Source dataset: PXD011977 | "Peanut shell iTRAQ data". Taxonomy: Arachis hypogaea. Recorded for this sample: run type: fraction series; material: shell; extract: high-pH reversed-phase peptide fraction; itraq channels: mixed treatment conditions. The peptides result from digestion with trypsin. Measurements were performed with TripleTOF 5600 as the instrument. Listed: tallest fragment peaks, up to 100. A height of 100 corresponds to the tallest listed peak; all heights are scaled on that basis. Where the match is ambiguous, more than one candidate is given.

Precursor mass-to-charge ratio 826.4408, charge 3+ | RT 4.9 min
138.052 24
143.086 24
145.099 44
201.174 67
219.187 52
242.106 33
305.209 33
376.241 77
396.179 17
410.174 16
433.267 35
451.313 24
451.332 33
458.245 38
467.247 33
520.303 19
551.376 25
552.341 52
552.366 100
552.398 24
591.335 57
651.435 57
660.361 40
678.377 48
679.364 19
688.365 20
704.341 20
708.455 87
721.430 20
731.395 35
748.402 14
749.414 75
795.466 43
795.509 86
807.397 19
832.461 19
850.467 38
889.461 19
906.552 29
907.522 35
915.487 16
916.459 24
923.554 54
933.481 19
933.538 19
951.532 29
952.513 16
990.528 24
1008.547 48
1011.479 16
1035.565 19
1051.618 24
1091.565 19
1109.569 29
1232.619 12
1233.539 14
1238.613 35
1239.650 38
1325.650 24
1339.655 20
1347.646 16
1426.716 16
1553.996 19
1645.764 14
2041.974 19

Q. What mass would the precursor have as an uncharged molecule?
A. That works out to 2476.301 Da: (m/z − 1.00728) × 3.

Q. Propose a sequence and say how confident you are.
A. [+304.2054]-AGSASATTGTESTQQSGVTK[+304.2054]
Assignment confidence: 99%
Lower-ranked matches: none close

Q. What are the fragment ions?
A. 433.267 [b2], 451.313 [y1], 520.303 [b3], 552.366 [y2], 591.335 [b4], 651.435 [y3], 660.361 [b5-H2O], 678.377 [b5], 708.455 [y4], 731.395 [b6-H2O], 749.414 [b6], 832.461 [b7-H2O], 850.467 [b7], 923.554 [y6], 933.481 [b8-H2O], 990.528 [b9-H2O], 1051.618 [y7], 1091.565 [b10-H2O], 1109.569 [b10], 1238.613 [b11], 1325.650 [b12], 1426.716 [b13]